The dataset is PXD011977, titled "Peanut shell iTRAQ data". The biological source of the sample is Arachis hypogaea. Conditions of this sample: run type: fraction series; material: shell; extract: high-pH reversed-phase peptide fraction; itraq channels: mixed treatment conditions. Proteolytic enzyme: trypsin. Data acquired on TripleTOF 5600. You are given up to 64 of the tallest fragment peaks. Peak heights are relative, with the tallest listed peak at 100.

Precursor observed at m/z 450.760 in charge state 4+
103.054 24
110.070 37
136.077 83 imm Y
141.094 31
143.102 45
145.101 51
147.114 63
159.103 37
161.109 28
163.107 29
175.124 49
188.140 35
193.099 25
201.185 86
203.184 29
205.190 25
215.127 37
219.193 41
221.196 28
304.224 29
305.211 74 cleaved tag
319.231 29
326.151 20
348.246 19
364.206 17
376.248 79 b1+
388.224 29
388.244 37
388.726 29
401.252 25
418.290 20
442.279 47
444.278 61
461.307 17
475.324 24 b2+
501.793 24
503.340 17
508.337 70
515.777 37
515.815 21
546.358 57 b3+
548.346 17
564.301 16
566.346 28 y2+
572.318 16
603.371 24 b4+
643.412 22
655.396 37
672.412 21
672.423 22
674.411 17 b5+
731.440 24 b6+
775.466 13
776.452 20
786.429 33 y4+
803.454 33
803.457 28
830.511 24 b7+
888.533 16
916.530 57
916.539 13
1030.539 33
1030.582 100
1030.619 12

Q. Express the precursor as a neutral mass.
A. (m/z − 1.00728) × 4 = 1799.011 Da.

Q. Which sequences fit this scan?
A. [iTRAQ8plex]-AVAGAGVLAGYDK[iTRAQ8plex]
Confidence: 0.99

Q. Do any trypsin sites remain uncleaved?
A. Missed sites: 0.